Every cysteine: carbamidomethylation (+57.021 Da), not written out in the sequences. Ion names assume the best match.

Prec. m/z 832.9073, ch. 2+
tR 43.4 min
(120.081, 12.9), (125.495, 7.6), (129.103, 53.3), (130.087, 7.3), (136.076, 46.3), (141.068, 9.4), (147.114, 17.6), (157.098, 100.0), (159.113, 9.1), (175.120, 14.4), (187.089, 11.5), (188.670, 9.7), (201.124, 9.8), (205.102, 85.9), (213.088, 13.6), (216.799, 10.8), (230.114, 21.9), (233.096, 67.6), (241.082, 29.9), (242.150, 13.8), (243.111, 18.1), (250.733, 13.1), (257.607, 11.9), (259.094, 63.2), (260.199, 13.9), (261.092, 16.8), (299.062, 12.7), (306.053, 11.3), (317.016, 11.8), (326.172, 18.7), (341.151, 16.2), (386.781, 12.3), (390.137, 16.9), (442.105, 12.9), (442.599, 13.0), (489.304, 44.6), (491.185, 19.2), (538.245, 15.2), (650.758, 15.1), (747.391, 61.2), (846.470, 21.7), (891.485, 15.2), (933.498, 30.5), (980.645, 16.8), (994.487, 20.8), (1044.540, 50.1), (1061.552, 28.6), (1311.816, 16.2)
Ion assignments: 147.114 y1 | 260.199 y2 | 489.304 y4 | 747.391 y6 | 846.470 y7 | 933.498 y8 | 1061.552 y9 | 233.096 b2 | 491.185 b4 | 129.103 y1-H2O | 130.087 y1-NH3 | 1044.540 y9-NH3 | 205.102 a2 | 390.137 internal-MEE
Best match: TMEEIQSVEETQIK
Confidence: 0.99
Elemental formula: C69H117N17O28S
Calculated monoisotopic mass: 1663.7975 Da
Mass error: +1.5 ppm
Backbone bonds with an ion: 9 of 13
Protein's organism: Homo sapiens

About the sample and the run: Sample source (organism): Homo sapiens. Fragmentation | HCD.